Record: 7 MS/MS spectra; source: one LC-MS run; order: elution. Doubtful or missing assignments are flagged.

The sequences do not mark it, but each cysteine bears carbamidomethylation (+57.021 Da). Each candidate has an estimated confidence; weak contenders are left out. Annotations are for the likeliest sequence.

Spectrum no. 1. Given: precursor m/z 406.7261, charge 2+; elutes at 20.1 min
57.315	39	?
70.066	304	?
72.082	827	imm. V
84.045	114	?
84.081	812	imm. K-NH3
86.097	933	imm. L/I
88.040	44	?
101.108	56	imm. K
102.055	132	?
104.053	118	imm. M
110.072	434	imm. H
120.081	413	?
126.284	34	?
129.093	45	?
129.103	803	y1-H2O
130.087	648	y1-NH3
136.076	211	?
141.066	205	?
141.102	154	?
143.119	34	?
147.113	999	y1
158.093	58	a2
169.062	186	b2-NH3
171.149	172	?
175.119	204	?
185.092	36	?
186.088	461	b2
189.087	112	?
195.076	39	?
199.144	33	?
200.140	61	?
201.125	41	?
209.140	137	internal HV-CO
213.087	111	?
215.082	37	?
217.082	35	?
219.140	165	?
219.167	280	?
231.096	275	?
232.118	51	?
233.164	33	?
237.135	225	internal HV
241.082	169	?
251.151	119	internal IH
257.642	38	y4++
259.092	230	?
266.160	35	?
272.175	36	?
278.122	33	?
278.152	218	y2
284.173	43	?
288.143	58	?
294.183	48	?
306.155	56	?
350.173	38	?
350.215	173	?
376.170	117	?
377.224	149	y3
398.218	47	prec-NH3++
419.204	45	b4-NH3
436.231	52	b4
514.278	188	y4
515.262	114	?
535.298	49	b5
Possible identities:
- ANIHVMK (99%)
Mass error: +0.3 ppm | Backbone bonds with an ion: 5 of 6 | Stretches of unproven order: A1-N2

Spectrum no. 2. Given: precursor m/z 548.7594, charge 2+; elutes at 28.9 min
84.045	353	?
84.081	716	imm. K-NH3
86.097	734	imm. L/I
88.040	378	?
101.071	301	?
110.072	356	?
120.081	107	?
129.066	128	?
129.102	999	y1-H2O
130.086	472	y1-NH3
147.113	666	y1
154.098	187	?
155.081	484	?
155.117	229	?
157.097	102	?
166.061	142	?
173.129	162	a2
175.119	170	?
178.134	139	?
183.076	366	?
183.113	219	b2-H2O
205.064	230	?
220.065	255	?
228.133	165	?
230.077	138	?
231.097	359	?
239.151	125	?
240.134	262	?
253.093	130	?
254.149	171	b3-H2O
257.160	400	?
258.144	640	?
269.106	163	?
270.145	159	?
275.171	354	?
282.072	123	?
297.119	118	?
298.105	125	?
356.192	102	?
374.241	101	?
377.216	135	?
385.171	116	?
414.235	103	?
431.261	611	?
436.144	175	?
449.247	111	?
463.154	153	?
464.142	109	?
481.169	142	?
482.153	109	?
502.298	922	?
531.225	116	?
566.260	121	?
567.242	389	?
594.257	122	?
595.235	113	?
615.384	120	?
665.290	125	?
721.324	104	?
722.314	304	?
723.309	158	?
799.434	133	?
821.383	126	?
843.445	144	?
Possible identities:
- LSAANM(ox)NTMK (40%)
- LSAANMNTM(ox)K (15%)
- another sequence or form (45%)
The doubt is over which residue is modified.

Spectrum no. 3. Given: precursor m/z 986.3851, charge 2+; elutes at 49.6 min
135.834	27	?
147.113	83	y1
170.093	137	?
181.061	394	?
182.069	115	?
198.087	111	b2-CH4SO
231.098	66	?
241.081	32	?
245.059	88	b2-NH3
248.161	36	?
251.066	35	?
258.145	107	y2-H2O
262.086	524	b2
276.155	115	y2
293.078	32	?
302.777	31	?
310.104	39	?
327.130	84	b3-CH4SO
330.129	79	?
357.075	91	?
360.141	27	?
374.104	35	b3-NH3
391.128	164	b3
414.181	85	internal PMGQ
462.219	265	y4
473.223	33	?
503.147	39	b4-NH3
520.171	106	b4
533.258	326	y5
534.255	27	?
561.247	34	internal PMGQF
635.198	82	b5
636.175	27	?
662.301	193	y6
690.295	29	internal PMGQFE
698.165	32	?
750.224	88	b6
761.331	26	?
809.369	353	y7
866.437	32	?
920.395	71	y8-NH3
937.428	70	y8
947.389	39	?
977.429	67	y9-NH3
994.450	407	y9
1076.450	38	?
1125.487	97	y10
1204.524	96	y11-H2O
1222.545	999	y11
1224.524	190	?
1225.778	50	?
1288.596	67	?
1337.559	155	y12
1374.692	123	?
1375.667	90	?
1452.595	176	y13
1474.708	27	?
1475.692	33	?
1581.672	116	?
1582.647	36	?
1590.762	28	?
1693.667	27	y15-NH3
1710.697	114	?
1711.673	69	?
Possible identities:
- NM(ox)EEDDPMGQFEAGEEK (99%)
Mass error: +2.4 ppm | Backbone bonds with an ion: 14 of 16 | Stretches of unproven order: N1-M2, G14-E15

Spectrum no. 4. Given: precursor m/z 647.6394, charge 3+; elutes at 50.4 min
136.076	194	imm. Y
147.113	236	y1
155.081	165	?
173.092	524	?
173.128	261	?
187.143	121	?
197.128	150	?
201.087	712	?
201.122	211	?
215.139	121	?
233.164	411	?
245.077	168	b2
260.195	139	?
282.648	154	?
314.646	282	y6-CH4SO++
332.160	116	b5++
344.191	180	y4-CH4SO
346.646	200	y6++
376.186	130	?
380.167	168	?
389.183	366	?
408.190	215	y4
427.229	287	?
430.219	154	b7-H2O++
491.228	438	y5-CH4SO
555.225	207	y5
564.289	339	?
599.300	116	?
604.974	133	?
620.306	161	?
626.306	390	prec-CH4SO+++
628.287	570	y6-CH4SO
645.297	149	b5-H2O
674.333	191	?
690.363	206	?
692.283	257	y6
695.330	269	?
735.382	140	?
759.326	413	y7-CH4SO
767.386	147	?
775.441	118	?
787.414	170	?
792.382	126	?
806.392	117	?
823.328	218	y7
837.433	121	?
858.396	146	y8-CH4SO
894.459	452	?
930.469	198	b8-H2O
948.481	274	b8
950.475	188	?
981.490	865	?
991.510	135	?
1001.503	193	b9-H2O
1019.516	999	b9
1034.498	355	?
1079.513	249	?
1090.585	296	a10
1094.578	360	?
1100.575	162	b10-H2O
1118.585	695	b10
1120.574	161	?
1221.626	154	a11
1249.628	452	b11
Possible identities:
- EDVYRITAAVMHM(ox)GGM(ox)K (99%)
Mass error: +0.5 ppm | Backbone bonds with an ion: 9 of 16 | Stretches of unproven order: E1-D2, V3-R5, I6-A8, G14-M16

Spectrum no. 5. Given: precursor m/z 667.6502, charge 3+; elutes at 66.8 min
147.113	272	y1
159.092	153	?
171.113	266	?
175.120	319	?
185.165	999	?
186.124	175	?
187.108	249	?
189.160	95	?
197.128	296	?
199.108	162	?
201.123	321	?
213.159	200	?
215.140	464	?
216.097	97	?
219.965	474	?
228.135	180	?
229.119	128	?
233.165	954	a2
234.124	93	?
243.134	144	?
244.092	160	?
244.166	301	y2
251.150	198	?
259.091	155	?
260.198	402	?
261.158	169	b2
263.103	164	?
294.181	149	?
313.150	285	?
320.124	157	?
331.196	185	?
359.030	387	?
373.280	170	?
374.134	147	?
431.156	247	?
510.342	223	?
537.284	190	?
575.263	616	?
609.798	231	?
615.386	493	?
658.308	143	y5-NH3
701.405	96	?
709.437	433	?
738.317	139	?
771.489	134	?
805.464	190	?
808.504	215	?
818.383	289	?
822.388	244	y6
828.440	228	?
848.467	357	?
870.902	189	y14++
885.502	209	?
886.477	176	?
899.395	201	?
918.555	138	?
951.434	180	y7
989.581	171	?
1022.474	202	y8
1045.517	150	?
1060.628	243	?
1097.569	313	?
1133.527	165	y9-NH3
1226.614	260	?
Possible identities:
- FIPTNMFQAEFMHYPK (90%)
Mass error: -1.8 ppm | Backbone bonds with an ion: 6 of 15 | Stretches of unproven order: F1-I2, P3-Q8, F11-Y14

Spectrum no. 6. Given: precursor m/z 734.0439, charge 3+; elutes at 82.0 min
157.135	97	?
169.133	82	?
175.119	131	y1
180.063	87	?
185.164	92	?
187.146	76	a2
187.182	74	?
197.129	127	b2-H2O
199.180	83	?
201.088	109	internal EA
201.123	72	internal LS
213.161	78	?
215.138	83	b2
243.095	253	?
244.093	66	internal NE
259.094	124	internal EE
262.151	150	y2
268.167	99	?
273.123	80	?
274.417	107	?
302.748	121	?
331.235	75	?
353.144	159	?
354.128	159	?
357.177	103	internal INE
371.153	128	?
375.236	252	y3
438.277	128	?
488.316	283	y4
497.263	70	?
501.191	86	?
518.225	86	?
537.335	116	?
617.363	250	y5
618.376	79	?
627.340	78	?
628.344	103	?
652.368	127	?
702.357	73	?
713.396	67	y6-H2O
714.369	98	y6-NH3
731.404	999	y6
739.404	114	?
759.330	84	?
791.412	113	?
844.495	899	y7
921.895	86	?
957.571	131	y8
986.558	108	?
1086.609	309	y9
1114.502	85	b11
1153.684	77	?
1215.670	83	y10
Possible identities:
- LTNGVGNEEAEEIINELLSR (99%)
Mass error: +3.6 ppm | Backbone bonds with an ion: 11 of 19 | Stretches of unproven order: L1-T2, N3-A10

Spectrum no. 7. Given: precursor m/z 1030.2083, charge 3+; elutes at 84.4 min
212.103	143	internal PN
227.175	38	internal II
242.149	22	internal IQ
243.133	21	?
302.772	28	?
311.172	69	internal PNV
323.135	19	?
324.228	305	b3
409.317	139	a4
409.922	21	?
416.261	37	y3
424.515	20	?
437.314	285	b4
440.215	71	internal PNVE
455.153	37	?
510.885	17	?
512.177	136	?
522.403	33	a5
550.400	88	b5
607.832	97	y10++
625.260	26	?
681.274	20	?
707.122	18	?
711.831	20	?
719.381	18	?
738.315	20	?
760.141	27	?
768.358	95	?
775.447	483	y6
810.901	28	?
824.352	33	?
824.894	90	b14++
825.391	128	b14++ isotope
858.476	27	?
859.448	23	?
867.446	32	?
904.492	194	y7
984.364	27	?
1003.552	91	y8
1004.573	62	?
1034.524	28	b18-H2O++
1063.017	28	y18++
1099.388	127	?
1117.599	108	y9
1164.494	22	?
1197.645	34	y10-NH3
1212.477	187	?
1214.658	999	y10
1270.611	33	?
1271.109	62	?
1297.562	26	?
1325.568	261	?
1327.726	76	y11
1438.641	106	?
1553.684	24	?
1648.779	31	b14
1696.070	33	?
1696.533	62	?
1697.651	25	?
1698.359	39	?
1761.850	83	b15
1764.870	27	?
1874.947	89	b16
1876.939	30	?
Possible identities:
- IPIILPMWHEGMDDLLPNVEPYVIQR (90%)
Mass error: +3.4 ppm | Backbone bonds with an ion: 12 of 25 | Stretches of unproven order: I1-I3, P6-W8, H9-D14, P21-V23, I24-R26

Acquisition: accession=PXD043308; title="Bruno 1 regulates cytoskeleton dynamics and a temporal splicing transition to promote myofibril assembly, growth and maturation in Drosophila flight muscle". Organism of origin: Drosophila melanogaster. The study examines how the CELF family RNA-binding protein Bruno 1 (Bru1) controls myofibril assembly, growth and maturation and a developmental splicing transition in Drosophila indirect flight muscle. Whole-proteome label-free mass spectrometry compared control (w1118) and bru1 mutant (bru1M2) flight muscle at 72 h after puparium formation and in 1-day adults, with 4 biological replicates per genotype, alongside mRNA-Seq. Sample conditions: material: flight muscle. Proteins were cut into peptides with trypsin. Fragmentation was carried out by HCD, with Q Exactive HF as the instrument.